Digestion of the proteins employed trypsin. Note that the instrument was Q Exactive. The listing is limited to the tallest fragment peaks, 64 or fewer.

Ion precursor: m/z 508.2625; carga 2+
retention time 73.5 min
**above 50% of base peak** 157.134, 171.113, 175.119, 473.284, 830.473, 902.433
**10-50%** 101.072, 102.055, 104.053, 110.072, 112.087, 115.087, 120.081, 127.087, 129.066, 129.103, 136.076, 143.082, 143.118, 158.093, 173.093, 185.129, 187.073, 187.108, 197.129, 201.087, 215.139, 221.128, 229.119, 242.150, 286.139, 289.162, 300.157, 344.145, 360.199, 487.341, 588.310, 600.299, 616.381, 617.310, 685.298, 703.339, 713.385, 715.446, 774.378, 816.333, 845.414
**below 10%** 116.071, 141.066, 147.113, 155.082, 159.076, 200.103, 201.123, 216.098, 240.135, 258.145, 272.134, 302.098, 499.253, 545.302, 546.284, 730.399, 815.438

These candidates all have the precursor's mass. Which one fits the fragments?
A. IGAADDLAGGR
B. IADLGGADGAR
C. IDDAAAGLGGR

It is A, IGAADDLAGGR.

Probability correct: 0.99
Ion assignments:
  101.072 internal GA-CO
  112.087 imm R-NH3
  115.087 internal AA-CO
  129.066 internal GA
  143.082 internal AA
  143.118 a2
  158.093 y1-NH3
  159.076 internal AD-CO
  171.113 b2
  175.119 y1
  187.073 internal AD
  200.103 internal GAA
  201.123 internal DL-CO
  229.119 internal DL
  242.150 b3
  272.134 y3-NH3
  289.162 y3
  302.098 internal ADD
  344.145 internal DDL
  360.199 y4
  473.284 y5
  499.253 precursor-H2O++
  588.310 y6
  703.339 y7
  774.378 y8
  845.414 y9
  902.433 y10
Probable second peptide in the scan: AIDVEAIKR (2+), giving b2 185.129, b3 300.157, y5 616.381, y6 715.446, y7 830.473